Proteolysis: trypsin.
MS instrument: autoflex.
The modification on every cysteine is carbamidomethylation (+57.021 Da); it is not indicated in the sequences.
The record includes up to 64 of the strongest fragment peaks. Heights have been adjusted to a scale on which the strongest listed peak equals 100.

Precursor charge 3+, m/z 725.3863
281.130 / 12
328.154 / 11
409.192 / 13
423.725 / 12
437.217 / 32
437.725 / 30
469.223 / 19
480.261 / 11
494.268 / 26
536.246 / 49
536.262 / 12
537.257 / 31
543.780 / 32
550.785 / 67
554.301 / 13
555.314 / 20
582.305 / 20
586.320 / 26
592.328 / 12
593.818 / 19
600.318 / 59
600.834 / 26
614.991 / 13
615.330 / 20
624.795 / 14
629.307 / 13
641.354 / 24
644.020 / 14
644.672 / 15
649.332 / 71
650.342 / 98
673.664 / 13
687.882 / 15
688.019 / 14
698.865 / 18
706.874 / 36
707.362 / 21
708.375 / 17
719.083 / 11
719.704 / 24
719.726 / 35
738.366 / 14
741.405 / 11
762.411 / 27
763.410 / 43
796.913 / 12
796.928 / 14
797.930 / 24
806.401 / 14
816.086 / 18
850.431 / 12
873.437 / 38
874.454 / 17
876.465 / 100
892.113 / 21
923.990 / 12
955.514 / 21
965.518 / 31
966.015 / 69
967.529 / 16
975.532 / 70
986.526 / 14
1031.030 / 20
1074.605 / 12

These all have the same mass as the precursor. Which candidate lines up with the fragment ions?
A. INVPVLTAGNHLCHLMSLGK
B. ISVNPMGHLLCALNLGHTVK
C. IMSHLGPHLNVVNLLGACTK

C fits best.

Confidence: 99%
Fragment annotation: y8 876.465, y6 649.332, y9 975.532, y18²⁺ iso1 966.015, b10²⁺ 550.785, b11²⁺ 600.318, y5 536.246, b14²⁺ 763.410, b8 873.437, b13²⁺ 706.874, precursor-NH3³⁺ 719.726, b8²⁺ 437.217, y18²⁺ 965.518, y7 762.411, y11-NH3²⁺ 586.320, b12-NH3²⁺ 641.354, y19²⁺ 1031.030, b5 582.305, b4 469.223, y15²⁺ 796.928, b9 986.526, y10 1074.605